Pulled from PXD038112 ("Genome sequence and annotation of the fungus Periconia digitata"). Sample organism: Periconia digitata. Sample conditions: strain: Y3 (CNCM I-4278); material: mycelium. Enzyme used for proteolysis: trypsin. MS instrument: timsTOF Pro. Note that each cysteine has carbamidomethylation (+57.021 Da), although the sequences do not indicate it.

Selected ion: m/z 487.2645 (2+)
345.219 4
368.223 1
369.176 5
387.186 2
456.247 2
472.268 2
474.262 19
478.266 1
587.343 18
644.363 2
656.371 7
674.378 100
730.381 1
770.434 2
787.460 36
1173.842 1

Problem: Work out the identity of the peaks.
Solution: 345.219 = y3 +GLR, 474.262 = y4 +E, 587.343 = y5 +L, 674.378 = y6 +S, 787.460 = y7 +I, 387.186 = b4, 456.247 = y4-H2O, 656.371 = y6-H2O, 770.434 = y7-NH3, 369.176 = b4-H2O, 478.266 = prec-H2O^2

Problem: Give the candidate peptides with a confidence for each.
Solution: GEISLEGLR
Probability: 0.99

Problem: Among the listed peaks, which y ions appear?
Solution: y3, y4, y5, y6 and y7.

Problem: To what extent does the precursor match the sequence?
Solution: Theoretical m/z = 487.2693, thus error = -9.8 ppm.

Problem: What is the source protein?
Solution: Membrane insertase YidC/Oxa/ALB C-terminal domain-containing protein (PDIGIT_LOCUS2629, A0A9W4U493), residues 431 to 439.

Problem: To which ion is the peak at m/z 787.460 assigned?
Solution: The identity of the m/z 787.460 peak is y7: the last 7 residues (ISLEGLR), charge 1+.